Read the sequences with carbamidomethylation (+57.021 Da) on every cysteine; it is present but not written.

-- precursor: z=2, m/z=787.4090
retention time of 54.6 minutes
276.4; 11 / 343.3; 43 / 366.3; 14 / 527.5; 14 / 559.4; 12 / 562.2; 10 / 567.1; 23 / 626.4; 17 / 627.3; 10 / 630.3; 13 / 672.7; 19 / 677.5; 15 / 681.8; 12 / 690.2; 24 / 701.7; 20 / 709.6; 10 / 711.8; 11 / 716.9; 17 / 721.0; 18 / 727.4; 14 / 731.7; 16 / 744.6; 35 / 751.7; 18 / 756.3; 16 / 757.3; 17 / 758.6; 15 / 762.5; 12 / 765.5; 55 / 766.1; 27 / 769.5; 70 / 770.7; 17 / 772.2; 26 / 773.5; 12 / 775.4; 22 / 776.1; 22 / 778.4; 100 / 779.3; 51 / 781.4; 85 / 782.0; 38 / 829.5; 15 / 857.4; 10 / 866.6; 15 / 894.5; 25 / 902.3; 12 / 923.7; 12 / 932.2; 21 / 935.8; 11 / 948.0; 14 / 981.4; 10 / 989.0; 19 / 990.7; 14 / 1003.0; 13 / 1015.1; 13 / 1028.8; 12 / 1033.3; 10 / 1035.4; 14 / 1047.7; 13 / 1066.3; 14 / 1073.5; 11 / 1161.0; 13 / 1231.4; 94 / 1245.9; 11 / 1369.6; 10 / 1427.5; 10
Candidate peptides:
1) (ac)-AAENVVEFTDLPVK | 0.90
Bond coverage: 4 of 13 | Precursor neutral mass: 1572.803 Da
What each peak is: 343.3 -> y3 | 527.5 -> b5 | 626.4 -> b6 | 672.7 -> y6 | 778.4 -> precursor-H2O²⁺ | 902.3 -> b8 | 1047.7 -> y9 | 1231.4 -> b11

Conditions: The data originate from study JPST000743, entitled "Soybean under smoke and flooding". Sample conditions: organism: Glycine max. Proteolysis: trypsin. Acquisition was done on LTQ Orbitrap. MS2 resolution: low (0.5 m/z tolerance).